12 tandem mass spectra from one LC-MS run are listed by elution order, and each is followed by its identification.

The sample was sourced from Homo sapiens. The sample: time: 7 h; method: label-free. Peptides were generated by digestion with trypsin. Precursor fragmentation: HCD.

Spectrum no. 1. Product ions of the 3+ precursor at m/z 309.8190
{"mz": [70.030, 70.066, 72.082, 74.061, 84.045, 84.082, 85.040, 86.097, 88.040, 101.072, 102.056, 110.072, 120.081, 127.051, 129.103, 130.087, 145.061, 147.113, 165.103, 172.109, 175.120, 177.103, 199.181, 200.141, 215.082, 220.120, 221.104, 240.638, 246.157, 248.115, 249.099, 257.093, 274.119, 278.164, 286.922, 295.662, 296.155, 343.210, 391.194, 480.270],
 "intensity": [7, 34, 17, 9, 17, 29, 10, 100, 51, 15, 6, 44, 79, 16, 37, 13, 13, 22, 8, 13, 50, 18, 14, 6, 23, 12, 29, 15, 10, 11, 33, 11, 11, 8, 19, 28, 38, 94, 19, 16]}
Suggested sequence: DGFQHPAR (very strong, 99%)
Mods: none | Elemental formula: C40H58N14O12 | Matched intensity: 49% | Cleavages seen: 4 of 7 | Measured neutral mass: 926.435 Da
Fragment assignments:
ion	m/z
y3	343.210
immonium F	120.081
a1	88.040
y1	175.120
immonium H	110.072
y5-NH3++	296.155
immonium P	70.066
immonium Q-NH3	84.045
y4	480.270
immonium Q	101.072
y4++	240.638
y3++	172.109
a2	145.061
y2	246.157

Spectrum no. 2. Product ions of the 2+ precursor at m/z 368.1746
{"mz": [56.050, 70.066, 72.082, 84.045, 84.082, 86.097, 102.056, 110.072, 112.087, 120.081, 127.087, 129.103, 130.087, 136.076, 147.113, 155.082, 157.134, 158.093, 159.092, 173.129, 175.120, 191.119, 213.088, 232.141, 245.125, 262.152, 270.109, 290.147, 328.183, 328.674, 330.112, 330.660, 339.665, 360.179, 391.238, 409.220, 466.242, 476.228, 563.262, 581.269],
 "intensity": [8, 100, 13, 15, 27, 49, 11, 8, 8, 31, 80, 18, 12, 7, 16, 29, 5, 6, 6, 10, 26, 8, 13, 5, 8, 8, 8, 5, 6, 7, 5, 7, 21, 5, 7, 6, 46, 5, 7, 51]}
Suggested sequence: GPDGFSR (very strong, 99%)
Mods: none | Elemental formula: C31H46N10O11 | Matched intensity: 64% | Cleavages seen: 6 of 6 | Measured neutral mass: 734.335 Da
Fragment assignments:
ion	m/z
immonium P	70.066
a2	127.087
y5	581.269
y4	466.242
immonium F	120.081
b2	155.082
y1	175.120
y6++	339.665
internal PD	213.088
b3	270.109
y2	262.152
immonium R-NH3	112.087
y2-NH3	245.125
y6-H2O++	330.660
y5-H2O	563.262
y3	409.220
y1-NH3	158.093

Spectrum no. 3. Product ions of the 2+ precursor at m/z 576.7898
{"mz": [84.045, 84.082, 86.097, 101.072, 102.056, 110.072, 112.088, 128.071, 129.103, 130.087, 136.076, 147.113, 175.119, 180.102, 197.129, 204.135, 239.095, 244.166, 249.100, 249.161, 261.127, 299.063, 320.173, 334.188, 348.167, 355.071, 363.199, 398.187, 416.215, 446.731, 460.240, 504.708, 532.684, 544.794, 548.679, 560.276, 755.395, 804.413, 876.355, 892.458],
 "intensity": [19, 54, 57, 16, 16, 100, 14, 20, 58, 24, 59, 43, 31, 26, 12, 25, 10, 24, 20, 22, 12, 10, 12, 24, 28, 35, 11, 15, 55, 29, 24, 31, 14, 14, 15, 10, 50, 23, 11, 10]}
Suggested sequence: LM[+15.9949]HPIEPGDK (strong, 90%)
Mods: oxidation on M2 | Elemental formula: C50H81N13O16S | Matched intensity: 55% | Cleavages seen: 4 of 9 | Measured neutral mass: 1151.565 Da
Fragment assignments:
ion	m/z
immonium H	110.072
y1-H2O	129.103
immonium L/I	86.097
y4	416.215
immonium K-NH3	84.082
y7	755.395
y1	147.113
y8++	446.731
b3-CH4SO	334.188
y1-NH3	130.087
immonium E-H2O	84.045
immonium E	102.056
b3	398.187
prec-CH4SO++	544.794
b2	261.127
b2-CH4SO	197.129
y8	892.458

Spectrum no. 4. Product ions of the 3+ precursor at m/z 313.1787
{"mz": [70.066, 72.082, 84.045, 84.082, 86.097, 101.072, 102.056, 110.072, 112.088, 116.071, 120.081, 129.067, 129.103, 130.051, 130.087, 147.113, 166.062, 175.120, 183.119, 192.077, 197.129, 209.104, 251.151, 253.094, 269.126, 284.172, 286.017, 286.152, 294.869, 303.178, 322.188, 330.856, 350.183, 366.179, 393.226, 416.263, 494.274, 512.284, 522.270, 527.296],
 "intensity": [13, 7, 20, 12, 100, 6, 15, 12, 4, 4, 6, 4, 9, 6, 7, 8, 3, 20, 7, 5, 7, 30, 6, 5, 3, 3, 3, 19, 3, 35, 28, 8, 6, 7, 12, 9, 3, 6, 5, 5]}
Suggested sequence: AHLAELQR (very strong, 99%)
Mods: none | Elemental formula: C40H68N14O12 | Matched intensity: 70% | Cleavages seen: 6 of 7 | Measured neutral mass: 936.514 Da
Fragment assignments:
ion	m/z
immonium L/I	86.097
y2	303.178
b2	209.104
b3	322.188
y1	175.120
immonium E-H2O	84.045
y2-NH3	286.152
immonium E	102.056
b4	393.226
immonium H	110.072
y3	416.263
immonium Q	101.072
internal HL	251.151
b5	522.270
y4-H2O	527.296
immonium R-NH3	112.088
a5	494.274

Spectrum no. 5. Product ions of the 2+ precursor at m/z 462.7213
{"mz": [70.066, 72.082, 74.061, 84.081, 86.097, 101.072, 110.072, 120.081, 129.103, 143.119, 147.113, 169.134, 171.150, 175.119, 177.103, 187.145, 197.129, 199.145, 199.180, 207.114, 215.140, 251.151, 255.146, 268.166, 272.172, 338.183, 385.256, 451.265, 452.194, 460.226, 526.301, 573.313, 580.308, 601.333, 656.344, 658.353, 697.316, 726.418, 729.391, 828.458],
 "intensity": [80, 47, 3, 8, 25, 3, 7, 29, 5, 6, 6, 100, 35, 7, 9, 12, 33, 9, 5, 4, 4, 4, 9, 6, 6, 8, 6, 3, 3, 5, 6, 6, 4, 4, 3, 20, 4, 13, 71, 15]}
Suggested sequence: GFM[+15.9949]INGNR (strong, 90%)
Mods: oxidation on M3 | Elemental formula: C38H61N13O12S | Matched intensity: 13% | Cleavages seen: 3 of 7 | Measured neutral mass: 923.428 Da
Fragment assignments:
ion	m/z
immonium F	120.081
immonium L/I	86.097
a2	177.103
y1	175.119
y5	573.313
y4	460.226
y6-CH4SO	656.344
Probable co-eluting peptide: PVAGSELPR (2+, m/z 463.26): b2 197.129, b3 268.166, y2 272.172, y3 385.256, y5 601.333, y6 658.353, y7 729.391, y8 828.458

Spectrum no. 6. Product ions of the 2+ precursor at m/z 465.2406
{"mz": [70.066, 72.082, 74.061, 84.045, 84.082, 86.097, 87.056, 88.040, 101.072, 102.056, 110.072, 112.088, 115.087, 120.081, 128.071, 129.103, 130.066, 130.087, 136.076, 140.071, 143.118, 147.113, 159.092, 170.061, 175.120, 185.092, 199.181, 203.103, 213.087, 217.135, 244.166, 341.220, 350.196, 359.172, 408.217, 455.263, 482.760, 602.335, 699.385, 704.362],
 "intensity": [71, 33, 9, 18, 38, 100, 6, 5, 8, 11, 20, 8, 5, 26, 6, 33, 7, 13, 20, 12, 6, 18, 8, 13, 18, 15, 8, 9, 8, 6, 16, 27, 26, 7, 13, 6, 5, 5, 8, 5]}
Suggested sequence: ETPFNPPK (very strong, 99%)
Mods: none | Elemental formula: C43H64N10O13 | Matched intensity: 53% | Cleavages seen: 6 of 7 | Measured neutral mass: 928.467 Da
Fragment assignments:
ion	m/z
immonium P	70.066
immonium K-NH3	84.082
y1-H2O	129.103
y3	341.220
y6++	350.196
immonium F	120.081
y1	147.113
immonium E-H2O	84.045
y2	244.166
y1-NH3	130.087
a1	102.056
a2	203.103
immonium T	74.061
y6	699.385
b2-H2O	213.087
internal PFN	359.172
y4	455.263
immonium N	87.056
y5	602.335

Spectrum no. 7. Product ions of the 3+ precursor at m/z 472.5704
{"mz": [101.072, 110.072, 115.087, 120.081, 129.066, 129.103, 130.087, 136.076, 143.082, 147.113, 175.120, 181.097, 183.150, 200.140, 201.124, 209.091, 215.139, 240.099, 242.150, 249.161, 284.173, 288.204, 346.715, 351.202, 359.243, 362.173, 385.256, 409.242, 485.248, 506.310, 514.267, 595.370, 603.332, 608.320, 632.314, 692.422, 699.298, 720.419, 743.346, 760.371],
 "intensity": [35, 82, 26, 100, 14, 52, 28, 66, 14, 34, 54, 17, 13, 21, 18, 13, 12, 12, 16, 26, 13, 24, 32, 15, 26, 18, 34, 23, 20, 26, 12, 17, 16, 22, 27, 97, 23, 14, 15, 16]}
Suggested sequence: KYEYDPNFAIR (very strong, 99%)
Mods: none | Elemental formula: C66H94N16O19 | Matched intensity: 29% | Cleavages seen: 5 of 10 | Measured neutral mass: 1414.689 Da
Fragment assignments:
ion	m/z
immonium F	120.081
immonium Y	136.076
y1	175.120
y4	506.310
y3	359.243
y2	288.204
b5	699.298
y5-NH3	603.332

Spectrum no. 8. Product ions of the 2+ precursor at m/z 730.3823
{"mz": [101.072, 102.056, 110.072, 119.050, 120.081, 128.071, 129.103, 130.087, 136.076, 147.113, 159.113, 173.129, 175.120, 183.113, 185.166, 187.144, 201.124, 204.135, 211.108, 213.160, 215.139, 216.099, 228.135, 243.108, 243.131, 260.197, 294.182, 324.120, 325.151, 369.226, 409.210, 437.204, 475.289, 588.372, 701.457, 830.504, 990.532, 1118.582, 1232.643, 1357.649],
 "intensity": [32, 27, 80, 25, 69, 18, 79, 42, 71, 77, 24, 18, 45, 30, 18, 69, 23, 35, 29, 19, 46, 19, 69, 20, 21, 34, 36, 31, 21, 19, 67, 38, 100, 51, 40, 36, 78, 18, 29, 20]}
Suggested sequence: LNNQC[+57.0215]ELLSQLK (very strong, 99%)
Mods: carbamidomethylation on C5 | Elemental formula: C61H106N18O21S | Matched intensity: 47% | Cleavages seen: 9 of 11 | Measured neutral mass: 1458.750 Da
Fragment assignments:
ion	m/z
y4	475.289
y1-H2O	129.103
y8	990.532
y1	147.113
b2	228.135
y5	588.372
y1-NH3	130.087
y6	701.457
y7	830.504
y2	260.197
immonium Q	101.072
b2-NH3	211.108
y10	1232.643
immonium E	102.056
b3-NH3	325.151
y9	1118.582

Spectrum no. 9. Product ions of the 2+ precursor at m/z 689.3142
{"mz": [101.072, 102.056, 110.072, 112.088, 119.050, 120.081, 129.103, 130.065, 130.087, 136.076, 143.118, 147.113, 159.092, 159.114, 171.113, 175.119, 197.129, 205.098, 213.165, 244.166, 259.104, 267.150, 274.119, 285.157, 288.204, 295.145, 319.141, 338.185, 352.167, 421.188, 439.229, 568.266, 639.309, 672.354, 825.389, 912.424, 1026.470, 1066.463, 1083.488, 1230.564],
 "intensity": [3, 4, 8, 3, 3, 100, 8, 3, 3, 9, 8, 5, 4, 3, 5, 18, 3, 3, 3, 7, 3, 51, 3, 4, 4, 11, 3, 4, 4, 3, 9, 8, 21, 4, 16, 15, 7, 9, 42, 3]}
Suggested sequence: FFGNSWAETYR (very strong, 99%)
Mods: none | Elemental formula: C65H84N16O18 | Matched intensity: 82% | Cleavages seen: 10 of 10 | Measured neutral mass: 1376.614 Da
Fragment assignments:
ion	m/z
immonium F	120.081
a2	267.150
y9	1083.488
y5	639.309
y1	175.119
y6	825.389
y7	912.424
b2	295.145
y3	439.229
immonium Y	136.076
y9-NH3	1066.463
y4	568.266
y8	1026.470
b3	352.167
immonium W	159.092
immonium E	102.056
y2	338.185
y10	1230.564
internal FGN	319.141
internal GNS	259.104
internal SW	274.119
internal FG	205.098
immonium R-NH3	112.088

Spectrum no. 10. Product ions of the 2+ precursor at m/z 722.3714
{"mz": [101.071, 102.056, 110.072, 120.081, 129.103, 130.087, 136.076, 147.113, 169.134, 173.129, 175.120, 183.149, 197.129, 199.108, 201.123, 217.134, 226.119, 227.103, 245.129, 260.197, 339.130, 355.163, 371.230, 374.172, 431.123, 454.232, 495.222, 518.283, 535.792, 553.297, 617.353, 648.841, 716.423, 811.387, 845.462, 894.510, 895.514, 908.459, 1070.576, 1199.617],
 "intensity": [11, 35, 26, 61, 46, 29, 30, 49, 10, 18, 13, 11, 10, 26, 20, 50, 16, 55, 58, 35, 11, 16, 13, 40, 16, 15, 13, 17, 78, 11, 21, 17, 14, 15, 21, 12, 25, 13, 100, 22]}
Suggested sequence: FPEPQEVVEELK (very strong, 99%)
Mods: none | Elemental formula: C66H102N14O22 | Matched intensity: 79% | Cleavages seen: 9 of 11 | Measured neutral mass: 1442.728 Da
Fragment assignments:
ion	m/z
y9	1070.576
y9++	535.792
immonium F	120.081
b2	245.129
internal PE	227.103
a2	217.134
y1	147.113
y1-H2O	129.103
b3	374.172
y2	260.197
immonium E	102.056
y1-NH3	130.087
internal PE-CO	199.108
y10	1199.617
y5	617.353
y7	845.462
y4	518.283
y11++	648.841
internal PQ	226.119
internal EPQ	355.163
internal PQEV	454.232
y6	716.423
b8-H2O	908.459
y3-H2O	371.230
immonium Q	101.071
internal PQEVV	553.297

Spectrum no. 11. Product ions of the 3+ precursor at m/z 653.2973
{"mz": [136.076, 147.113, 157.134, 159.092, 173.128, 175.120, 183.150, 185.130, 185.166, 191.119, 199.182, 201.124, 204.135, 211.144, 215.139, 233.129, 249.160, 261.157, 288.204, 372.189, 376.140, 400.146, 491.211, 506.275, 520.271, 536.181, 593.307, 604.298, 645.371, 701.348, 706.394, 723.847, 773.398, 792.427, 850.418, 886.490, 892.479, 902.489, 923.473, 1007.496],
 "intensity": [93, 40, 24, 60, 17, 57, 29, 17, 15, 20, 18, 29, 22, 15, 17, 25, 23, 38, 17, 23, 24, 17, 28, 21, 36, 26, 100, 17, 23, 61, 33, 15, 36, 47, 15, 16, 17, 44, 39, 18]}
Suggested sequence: DSQSLC[+57.0215]PYDWIGFQNK (strong, 90%)
Mods: carbamidomethylation on C6 | Elemental formula: C87H124N22O28S | Matched intensity: 38% | Cleavages seen: 6 of 15 | Measured neutral mass: 1956.870 Da
Fragment assignments:
ion	m/z
y5	593.307
immonium Y	136.076
immonium W	159.092
y1	147.113
y2	261.157
y6	706.394
internal C[+57.0215]PYD	536.181
y3-NH3	372.189
y8	1007.496
b4-H2O	400.146
y7	892.479

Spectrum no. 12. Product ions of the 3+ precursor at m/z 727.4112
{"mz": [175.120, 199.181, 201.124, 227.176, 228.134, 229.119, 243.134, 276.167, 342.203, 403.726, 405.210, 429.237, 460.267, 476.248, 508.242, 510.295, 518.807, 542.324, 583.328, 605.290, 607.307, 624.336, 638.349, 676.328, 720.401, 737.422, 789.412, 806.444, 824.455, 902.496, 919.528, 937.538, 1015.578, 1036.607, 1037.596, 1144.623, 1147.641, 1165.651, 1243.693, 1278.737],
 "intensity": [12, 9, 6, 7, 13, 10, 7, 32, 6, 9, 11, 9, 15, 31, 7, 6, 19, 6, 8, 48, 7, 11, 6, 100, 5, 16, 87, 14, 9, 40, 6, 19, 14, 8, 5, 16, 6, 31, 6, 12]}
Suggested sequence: VQGPELISLVELILAEAETR (very strong, 99%)
Mods: none | Elemental formula: C97H166N24O32 | Matched intensity: 88% | Cleavages seen: 15 of 19 | Measured neutral mass: 2179.212 Da
Fragment assignments:
ion	m/z
y6	676.328
y7	789.412
y5	605.290
y8	902.496
y2	276.167
b11	1165.651
y4	476.248
b9	937.538
y10	1144.623
b7	737.422
b8-H2O	806.444
y9	1015.578
b2	228.134
y1	175.120
b12	1278.737
b6	624.336
y3	405.210
internal VE	229.119
internal SLVE	429.237
internal LI-CO	199.181
b8	824.455
b10	1036.607
internal EL	243.134
b6-NH3	607.307
internal LI	227.176
internal IS	201.124
b9-H2O	919.528
internal LVE	342.203
y11	1243.693
b11-H2O	1147.641
b7-NH3	720.401